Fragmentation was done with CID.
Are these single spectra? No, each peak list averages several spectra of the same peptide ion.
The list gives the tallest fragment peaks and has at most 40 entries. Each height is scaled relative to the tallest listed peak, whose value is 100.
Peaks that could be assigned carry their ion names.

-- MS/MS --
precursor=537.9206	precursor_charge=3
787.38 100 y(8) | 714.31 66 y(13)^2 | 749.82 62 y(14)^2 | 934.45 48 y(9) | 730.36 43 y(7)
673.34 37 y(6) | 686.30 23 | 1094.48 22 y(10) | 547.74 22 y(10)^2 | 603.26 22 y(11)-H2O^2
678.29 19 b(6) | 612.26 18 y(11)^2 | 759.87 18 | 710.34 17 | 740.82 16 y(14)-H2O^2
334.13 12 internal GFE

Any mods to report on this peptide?
Yes, the peptide has carbamidomethylation on C6.

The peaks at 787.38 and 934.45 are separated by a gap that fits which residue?
They sit 147.07 apart, and that matches phenylalanine (F) (residue mass 147.07).

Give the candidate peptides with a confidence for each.
LAGFEC[Carbamidomethyl]FGGPEDGKK
Estimated probability: 99%

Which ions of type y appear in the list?
y6, y7, y8, y9, y10, y11, y13 and y14.

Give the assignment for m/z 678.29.
Ion b(6) is the peak at m/z 678.29: the first 6 residues (LAGFEC), charge 1+.